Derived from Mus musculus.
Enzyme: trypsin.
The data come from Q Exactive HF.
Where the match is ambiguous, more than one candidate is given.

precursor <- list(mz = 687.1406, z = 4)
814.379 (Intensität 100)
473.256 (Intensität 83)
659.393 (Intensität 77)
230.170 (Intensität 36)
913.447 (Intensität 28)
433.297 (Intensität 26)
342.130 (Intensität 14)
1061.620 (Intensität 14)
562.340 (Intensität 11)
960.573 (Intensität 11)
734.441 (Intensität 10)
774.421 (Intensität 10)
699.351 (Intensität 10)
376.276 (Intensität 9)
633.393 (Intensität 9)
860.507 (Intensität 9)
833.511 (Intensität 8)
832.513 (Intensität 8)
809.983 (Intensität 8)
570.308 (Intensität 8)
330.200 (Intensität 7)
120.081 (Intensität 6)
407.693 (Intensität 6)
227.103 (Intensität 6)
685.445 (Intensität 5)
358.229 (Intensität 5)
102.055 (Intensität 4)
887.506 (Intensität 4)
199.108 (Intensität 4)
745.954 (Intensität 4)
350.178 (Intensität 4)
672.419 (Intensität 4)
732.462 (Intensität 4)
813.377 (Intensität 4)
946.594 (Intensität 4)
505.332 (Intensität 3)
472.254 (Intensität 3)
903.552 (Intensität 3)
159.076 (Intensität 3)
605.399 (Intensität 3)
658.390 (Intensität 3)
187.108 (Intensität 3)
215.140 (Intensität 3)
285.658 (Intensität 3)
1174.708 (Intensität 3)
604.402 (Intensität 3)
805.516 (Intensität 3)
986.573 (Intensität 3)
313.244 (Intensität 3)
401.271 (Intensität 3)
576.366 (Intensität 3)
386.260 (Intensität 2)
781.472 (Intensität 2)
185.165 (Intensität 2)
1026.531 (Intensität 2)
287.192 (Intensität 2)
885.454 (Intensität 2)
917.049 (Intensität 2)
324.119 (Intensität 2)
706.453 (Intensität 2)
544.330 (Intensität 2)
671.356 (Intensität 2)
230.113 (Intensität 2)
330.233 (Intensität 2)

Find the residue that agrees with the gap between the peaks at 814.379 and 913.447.
Measured gap 99.068 versus residue mass 99.068: a match to valine (V).

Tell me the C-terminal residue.
Lysine (K)

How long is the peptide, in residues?
20 residues long.

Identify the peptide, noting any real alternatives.
[+229.1629]-GADPEDVITGAFK[+229.1629]VLDPEGK[+229.1629], probability 0.99

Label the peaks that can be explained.
y1+ = 376.276 | y2+ = 433.297 | y3+ = 562.340 | y4+ = 659.393 | y4++ = 330.200 | y5+ = 774.421 | y6+ = 887.506 | y7+ = 986.573 | y8++ = 672.419 | y9++ = 745.954 | y10++ = 781.472 | y11++ = 809.983 | y12++ = 860.507 | y13++ = 917.049 | b1+ = 287.192 | b2+ = 358.229 | b3+ = 473.256 | b4+ = 570.308 | b5+ = 699.351 | b6+ = 814.379 | b7+ = 913.447 | b8+ = 1026.531 | y3-H2O+ = 544.330 | a2+ = 330.233 | a5+ = 671.356 | a7+ = 885.454 | TG internal = 159.076 | PE-CO internal = 199.108 | IT internal = 215.140 | PE internal = 227.103 | TGA internal = 230.113 | DPE-H2O internal = 324.119 | DPE internal = 342.130 | FK[+229.1629] internal = 505.332 | FK[+229.1629]V internal = 604.402 | GAFK[+229.1629] internal = 633.393 | K[+229.1629]VLD internal = 685.445 | imm E = 102.055 | imm F = 120.081 | cleaved tag = 230.170

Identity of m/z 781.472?
The peak at m/z 781.472 is y10++: the last 10 residues (AFKVLDPEGK), charge 2+.

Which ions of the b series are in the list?
b1, b2, b3, b4, b5, b6, b7 and b8.

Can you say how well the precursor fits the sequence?
m/z calculated: 687.1374. Resulting error: +4.7 ppm.